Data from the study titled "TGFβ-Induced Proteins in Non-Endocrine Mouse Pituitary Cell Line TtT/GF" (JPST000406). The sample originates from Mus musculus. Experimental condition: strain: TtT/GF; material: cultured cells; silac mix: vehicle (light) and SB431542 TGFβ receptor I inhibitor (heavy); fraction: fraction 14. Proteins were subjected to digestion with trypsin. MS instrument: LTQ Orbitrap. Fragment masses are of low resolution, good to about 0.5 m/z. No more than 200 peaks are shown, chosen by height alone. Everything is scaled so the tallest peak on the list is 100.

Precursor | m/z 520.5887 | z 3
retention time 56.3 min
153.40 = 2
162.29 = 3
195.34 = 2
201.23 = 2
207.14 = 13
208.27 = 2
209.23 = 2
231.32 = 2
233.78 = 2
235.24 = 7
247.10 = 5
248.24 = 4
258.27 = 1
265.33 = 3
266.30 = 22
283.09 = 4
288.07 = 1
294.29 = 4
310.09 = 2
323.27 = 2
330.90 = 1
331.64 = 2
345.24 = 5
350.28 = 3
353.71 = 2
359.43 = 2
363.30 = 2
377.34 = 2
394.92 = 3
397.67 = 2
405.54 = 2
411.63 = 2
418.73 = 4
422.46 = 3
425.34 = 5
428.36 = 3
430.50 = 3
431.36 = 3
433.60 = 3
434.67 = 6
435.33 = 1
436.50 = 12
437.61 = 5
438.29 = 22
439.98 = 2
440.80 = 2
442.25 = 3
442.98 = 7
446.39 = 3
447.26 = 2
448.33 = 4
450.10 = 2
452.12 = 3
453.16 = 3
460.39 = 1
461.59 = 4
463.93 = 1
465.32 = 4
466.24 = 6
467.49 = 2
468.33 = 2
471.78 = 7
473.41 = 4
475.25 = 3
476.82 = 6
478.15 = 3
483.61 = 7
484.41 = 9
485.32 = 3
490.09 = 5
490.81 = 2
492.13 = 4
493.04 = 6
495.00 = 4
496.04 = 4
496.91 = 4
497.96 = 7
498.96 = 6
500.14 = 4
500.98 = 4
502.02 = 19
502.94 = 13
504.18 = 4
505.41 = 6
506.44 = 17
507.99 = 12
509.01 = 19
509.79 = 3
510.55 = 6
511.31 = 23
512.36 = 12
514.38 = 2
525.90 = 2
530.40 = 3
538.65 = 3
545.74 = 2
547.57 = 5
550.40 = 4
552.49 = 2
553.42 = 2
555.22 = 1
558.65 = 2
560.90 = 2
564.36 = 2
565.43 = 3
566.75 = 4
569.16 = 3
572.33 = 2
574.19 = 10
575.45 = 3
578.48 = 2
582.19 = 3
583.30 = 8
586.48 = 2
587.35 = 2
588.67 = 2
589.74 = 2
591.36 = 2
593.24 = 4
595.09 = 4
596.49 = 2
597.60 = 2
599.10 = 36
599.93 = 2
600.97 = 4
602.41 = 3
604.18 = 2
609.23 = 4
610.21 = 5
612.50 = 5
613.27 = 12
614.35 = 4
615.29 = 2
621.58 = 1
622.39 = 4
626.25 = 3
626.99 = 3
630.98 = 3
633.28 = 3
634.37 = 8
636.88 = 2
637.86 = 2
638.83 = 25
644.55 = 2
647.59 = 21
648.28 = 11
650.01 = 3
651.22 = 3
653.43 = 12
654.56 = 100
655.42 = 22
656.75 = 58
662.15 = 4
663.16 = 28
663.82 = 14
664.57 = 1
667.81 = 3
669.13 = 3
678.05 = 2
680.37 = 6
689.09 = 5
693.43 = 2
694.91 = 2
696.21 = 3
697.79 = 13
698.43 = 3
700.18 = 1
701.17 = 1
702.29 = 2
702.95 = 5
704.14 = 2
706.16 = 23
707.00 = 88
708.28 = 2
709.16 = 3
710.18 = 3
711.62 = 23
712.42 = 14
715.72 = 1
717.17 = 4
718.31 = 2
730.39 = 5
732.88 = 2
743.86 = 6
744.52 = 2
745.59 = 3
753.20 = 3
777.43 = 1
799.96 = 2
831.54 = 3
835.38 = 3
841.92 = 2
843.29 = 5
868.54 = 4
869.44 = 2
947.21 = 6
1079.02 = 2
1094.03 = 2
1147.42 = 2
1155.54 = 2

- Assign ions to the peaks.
  654.56 y11-H2O^2, 707.00 y12^2, 599.10 y10^2, 663.16 y11^2, 638.83 b11-H2O^2, 266.30 y2, 647.59 b11^2, 207.14 a2, 697.79 y12-H2O^2, 613.27 y5, 574.19 b10-H2O^2, 583.30 b10^2, 614.35 y5 iso1

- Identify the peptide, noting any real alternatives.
  1. FSQC(cam)GHVMFAEIK(+6) (confidence 99%)

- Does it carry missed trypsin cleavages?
  No, none.